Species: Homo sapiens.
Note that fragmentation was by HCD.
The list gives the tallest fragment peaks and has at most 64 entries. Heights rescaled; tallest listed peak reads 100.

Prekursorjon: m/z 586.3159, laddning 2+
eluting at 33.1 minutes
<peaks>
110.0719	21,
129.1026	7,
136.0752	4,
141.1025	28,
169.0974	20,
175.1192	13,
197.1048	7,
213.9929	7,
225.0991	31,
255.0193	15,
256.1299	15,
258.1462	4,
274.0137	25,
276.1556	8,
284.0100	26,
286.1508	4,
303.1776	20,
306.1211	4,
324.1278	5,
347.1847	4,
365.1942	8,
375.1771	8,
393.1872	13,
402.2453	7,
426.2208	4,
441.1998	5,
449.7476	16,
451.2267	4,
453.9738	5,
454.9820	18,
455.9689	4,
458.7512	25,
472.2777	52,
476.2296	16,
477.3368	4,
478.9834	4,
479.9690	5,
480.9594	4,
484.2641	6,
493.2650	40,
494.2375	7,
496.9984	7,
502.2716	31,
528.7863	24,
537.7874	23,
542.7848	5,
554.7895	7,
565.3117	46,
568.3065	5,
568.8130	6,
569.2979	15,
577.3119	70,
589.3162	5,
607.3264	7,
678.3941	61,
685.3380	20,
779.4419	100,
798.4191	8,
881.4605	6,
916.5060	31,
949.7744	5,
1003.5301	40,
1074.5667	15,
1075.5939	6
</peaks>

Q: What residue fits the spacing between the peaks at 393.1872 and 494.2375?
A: Here the gap is 101.0503, a match for threonine (T) with its residue mass of 101.0477.

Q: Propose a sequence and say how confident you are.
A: PASHTLYVGAR (0.99)

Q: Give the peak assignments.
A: 110.0719: immonium H, 136.0752: immonium Y, 141.1025: a2, 169.0974: b2, 175.1192: y1, 197.1048: int SH-CO, 225.0991: int SH, 256.1299: b3, 286.1508: y3-NH3, 303.1776: y3, 365.1942: a4, 375.1771: b4-H2O, 393.1872: b4, 402.2453: y4, 426.2208: b8-H2O(2+), 449.7476: y8-H2O(2+), 458.7512: y8(2+), 476.2296: b5-H2O, 493.2650: y9-H2O(2+), 494.2375: b5, 502.2716: y9(2+), 528.7863: y10-H2O(2+), 537.7874: y10(2+), 565.3117: y5, 577.3119: precursor-H2O(2+), 589.3162: b6-H2O, 607.3264: b6, 678.3941: y6, 779.4419: y7, 916.5060: y8, 1003.5301: y9, 1074.5667: y10